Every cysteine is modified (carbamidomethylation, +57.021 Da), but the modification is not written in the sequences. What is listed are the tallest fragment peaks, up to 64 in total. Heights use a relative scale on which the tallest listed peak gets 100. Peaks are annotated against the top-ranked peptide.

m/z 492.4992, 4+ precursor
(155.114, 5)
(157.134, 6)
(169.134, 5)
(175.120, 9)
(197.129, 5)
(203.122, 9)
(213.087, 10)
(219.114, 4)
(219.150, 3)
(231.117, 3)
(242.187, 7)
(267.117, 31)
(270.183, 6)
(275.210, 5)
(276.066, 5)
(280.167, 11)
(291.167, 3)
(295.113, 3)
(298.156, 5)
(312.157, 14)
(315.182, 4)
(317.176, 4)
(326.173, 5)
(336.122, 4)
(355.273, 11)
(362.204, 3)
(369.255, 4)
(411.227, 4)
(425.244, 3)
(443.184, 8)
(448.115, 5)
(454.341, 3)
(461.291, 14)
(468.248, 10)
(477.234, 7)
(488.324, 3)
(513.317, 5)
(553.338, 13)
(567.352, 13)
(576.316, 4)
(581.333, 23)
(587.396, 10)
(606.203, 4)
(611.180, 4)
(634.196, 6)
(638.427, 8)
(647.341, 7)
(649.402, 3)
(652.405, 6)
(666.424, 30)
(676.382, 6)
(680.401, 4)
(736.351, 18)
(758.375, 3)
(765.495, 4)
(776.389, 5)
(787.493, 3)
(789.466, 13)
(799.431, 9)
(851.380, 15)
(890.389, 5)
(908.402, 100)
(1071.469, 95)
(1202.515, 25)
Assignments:
ion	m/z
b3-H2O++	169.134
internal VM-CO	203.122
internal PD	213.087
internal VM	231.117
b2+	242.187
internal MY-CO	267.117
y2+	275.210
internal DC	276.066
internal MY	295.113
internal PDV	312.157
internal WK	315.182
internal IPD	326.173
internal YGD	336.122
b3+	355.273
internal PDVV	411.227
internal IPDV	425.244
internal GDCD	448.115
y3+	461.291
b5+	567.352
y4+	576.316
a6+	638.427
b6-NH3+	649.402
b6+	666.424
y5+	736.351
b7+	765.495
y6+	851.380
y7-H2O+	890.389
y7+	908.402
y8+	1071.469
y9+	1202.515
Peptide matches:
#1 IKIPDVVMYGDCDWKK, firm
Calculated monoisotopic mass: 1965.9692 Da
Explained intensity: 68%
Cleavages seen: 12 of 15
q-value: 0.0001
Protein: Cytosol aminopeptidase (g.22067, A0A1B6F8M8)
Observed mass: 1965.968 Da

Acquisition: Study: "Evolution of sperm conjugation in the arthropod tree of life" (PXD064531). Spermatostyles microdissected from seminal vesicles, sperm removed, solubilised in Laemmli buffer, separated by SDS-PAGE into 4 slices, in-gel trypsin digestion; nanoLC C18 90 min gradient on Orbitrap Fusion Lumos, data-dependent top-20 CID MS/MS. Conditions of this sample: organism: Cuerna striata; material: spermatostyles (pooled from several males); extract: SDS-PAGE gel slice, in-gel tryptic digest; fraction: gel slice 3. Protease used: trypsin. What were the spectra measured on? Orbitrap Fusion Lumos.